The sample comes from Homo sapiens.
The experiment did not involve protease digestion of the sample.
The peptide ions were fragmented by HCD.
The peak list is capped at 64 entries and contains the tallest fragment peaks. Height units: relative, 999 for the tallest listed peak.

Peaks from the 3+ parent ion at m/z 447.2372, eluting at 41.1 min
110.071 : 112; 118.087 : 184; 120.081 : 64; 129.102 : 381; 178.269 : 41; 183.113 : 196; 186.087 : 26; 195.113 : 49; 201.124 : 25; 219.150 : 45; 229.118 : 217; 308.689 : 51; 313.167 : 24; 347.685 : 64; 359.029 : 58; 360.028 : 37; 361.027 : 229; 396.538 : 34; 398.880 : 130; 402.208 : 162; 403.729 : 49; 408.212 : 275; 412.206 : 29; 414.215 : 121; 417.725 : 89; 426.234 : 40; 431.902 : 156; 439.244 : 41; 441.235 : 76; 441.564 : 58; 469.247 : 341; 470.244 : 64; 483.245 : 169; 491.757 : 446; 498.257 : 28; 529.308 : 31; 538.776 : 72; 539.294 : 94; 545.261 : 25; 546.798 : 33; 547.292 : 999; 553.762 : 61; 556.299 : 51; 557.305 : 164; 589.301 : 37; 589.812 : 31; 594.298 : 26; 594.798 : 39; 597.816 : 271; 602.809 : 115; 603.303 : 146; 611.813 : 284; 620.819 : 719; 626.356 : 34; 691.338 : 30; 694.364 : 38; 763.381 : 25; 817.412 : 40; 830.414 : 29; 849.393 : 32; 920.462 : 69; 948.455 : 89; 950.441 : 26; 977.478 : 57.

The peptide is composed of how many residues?
It has 11 residues.

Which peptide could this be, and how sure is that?
VFRGRMSMKEV, probability 0.99

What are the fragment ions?
| m/z | ion |
|---|---|
| 118.09 | y1 |
| 120.08 | Imm-F |
| 219.15 | a2 |
| 229.12 | y2-18 |
| 308.69 | b5^2 |
| 414.22 | y10^3 |
| 417.73 | b7^2 |
| 441.24 | p-18^3 |
| 441.56 | p-17^3 |
| 483.25 | b8^2 |
| 538.78 | b9-17^2 |
| 547.29 | b9^2 |
| 602.81 | b10-18^2 |
| 603.30 | b10-17^2 |
| 611.81 | b10^2 |
| 620.82 | y10^2 |
| 817.41 | b7-17 |
| 948.46 | b8-17 |